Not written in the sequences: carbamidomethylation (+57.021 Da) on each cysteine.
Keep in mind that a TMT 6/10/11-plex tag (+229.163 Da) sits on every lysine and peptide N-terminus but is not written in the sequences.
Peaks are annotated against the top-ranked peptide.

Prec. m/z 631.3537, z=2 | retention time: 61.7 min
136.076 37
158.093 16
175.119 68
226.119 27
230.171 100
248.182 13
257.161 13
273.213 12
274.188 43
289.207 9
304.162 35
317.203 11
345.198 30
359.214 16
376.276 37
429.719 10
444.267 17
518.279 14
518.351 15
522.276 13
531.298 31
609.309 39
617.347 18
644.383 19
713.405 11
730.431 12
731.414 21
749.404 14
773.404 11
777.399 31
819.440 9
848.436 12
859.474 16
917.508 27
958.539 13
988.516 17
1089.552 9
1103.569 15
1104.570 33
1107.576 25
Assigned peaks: {"y1 +R": 175.119, "y2 +V": 274.188, "y8": 917.508, "b1 +D": 345.198, "b2 +V": 444.267, "b3 +S": 531.298, "b4 +L": 644.383, "b5 +S": 731.414, "b6 +Q": 859.474, "b7 +E": 988.516, "y1-NH3": 158.093, "y2-NH3": 257.161, "b5-H2O": 713.405, "a1": 317.203, "intact tag": 230.171}
Leading candidate: DVSLSQEVR 0.99
Modifications: only the fixed ones
Formula: C50[13C]4H93N14[15N]O19
Monoisotopic mass: 1260.6877 Da
Precursor error: +4.1 ppm
Share of listed intensity explained: 48%
Bonds covered: 8 of 8
Organism: Mus musculus

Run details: Sample species: Mus musculus. Sample conditions: material: spinal cord, Triton X-100 insoluble fraction; extract: 0.5% Triton X-100 insoluble fraction. The protease here was trypsin. Measured on Orbitrap Fusion Lumos.